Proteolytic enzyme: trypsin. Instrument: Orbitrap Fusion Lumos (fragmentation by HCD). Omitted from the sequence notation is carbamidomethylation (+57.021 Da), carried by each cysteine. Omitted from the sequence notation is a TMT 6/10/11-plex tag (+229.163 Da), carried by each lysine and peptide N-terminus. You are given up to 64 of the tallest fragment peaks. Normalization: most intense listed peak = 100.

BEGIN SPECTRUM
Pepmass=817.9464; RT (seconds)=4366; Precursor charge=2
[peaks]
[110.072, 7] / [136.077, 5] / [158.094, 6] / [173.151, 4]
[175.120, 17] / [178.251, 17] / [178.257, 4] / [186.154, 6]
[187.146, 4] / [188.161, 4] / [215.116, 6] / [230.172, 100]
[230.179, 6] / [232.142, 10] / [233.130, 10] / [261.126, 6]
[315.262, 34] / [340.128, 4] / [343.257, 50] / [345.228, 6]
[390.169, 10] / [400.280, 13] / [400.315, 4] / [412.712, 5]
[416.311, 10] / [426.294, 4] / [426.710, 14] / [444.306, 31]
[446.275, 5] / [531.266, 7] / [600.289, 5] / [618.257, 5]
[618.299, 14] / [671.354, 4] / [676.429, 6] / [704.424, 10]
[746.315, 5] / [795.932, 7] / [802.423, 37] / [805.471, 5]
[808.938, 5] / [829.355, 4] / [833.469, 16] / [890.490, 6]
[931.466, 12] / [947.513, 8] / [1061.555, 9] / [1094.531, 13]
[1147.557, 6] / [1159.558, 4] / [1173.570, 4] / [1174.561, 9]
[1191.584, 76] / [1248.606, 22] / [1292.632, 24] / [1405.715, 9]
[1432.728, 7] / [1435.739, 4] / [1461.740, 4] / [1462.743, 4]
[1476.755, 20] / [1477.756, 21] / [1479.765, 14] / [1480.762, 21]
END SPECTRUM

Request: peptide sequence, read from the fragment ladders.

The precursor's neutral mass is 1633.878 Da, given m/z 817.9464 and charge 2+.

Beginning at water plus a proton (19.018), read the y ions from the C-terminus:
y1 175.120: +156.102 = R
y2 232.142: +57.022 = G
y3 345.228: +113.086 = L/I
y4 446.275: +101.047 = T
y 802.423: +356.148 = an unread stretch
y 931.466: +129.043 = E
y 1094.531: +163.065 = Y
y 1191.584: +97.053 = P
y 1292.632: +101.048 = T
End of the y ladder to MH+: 342.25 = L/I with the terminal +229.16

b ions, from the N-terminus, starting at a proton (1.007):
b1 343.257: +342.250 = L/I with the terminal +229.16
b2 444.306: +101.049 = T
b4 704.424: +260.118 = possibly L/I + M(+15.99), or P + Y (order not shown)
b5 833.469: +129.045 = E
b6 890.490: +57.021 = G
b7 947.513: +57.023 = G
b8 1061.555: +114.042 = N

From b 1061.555, y 446.275 and the neutral mass: 128.06 = Q

LTPYEGGNQTIGR matches; calculated mass 1633.863 Da. The steps do not tell L from I, so the letters chosen there are not shown by the ladders.

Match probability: 99%
Peak annotations: 230.172 [cleaved tag], 1191.584 [y(11)], 343.257 [b(1)], 802.423 [y(8)], 315.262 [a(1)], 444.306 [b(2)], 1292.632 [y(12)], 175.120 [y(1)], 833.469 [b(5)], 1094.531 [y(10)], 931.466 [y(9)], 232.142 [y(2)], 416.311 [a(2)], 233.130 [internal PY-CO], 704.424 [b(4)], 390.169 [internal PYE], 1061.555 [b(8)], 1174.561 [y(11)-NH3], 947.513 [b(7)], 158.094 [y(1)-NH3], 215.116 [y(2)-NH3], 890.490 [b(6)], 345.228 [y(3)], 261.126 [internal PY], 676.429 [a(4)], 808.938 [parent-H2O^2+], 136.077 [imm Y], 446.275 [y(4)], 618.257 [internal PYEGGN], 805.471 [a(5)], 426.294 [b(2)-H2O], 1173.570 [y(11)-H2O], 671.354 [y(6)-NH3]